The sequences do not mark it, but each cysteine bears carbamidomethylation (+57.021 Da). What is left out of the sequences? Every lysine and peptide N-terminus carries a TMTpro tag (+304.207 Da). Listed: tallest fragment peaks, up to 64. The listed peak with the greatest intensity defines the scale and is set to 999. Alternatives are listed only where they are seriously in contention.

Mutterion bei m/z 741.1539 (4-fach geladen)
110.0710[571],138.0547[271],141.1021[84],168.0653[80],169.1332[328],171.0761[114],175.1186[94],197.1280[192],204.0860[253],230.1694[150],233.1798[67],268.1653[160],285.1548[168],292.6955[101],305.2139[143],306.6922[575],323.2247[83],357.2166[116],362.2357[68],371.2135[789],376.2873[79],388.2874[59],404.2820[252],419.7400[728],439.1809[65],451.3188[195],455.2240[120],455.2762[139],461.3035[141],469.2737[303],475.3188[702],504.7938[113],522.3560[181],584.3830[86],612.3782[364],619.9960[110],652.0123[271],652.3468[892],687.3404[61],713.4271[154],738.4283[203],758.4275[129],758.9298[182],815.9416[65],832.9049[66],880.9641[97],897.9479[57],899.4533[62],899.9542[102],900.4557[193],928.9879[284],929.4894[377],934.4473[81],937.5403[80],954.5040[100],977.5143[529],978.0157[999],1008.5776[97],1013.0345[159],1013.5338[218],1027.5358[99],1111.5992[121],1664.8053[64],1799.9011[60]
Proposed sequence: VAHEPVAPPEDKESESEAK
ID confidence: 99%
Modified residues: only the fixed ones
Formula: C111[13C]21H212N26[15N]6O43
Mass error: -1.6 ppm
Organism: Homo sapiens
Order not shown by the fragments: P9-E10, K12-E13, S14-E15, S16-E17
Assignments:
110.0710[571] immonium H,138.0547[271] n/a,141.1021[84] n/a,168.0653[80] n/a,169.1332[328] internal PV-CO,171.0761[114] n/a,175.1186[94] n/a,197.1280[192] internal PV,204.0860[253] n/a,230.1694[150] n/a,233.1798[67] n/a,268.1653[160] internal PVA,285.1548[168] n/a,292.6955[101] n/a,305.2139[143] intact tag,306.6922[575] b3++,323.2247[83] n/a,357.2166[116] n/a,362.2357[68] n/a,371.2135[789] b4++,376.2873[79] a1+,388.2874[59] n/a,404.2820[252] b1+,419.7400[728] b5++,439.1809[65] internal PPED,451.3188[195] y1+,455.2240[120] n/a,455.2762[139] n/a,461.3035[141] n/a,469.2737[303] b6++,475.3188[702] b2+,504.7938[113] b7++,522.3560[181] y2+,584.3830[86] a3+,612.3782[364] b3+,619.9960[110] n/a,652.0123[271] y12+++,652.3468[892] n/a,687.3404[61] n/a,713.4271[154] n/a,738.4283[203] y4+,758.4275[129] y8++,758.9298[182] y8++ isotope,815.9416[65] y9++,832.9049[66] n/a,880.9641[97] n/a,897.9479[57] n/a,899.4533[62] n/a,899.9542[102] n/a,900.4557[193] n/a,928.9879[284] y11++,929.4894[377] y11++ isotope,934.4473[81] n/a,937.5403[80] b6+,954.5040[100] y6+,977.5143[529] y12++,978.0157[999] y12++ isotope,1008.5776[97] b7+,1013.0345[159] y13++,1013.5338[218] y13++ isotope,1027.5358[99] n/a,1111.5992[121] n/a,1664.8053[64] n/a,1799.9011[60] n/a

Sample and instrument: Organism: Homo sapiens. Proteins were digested with trypsin. Mass spectrometer Orbitrap Exploris 480, fragmentation HCD.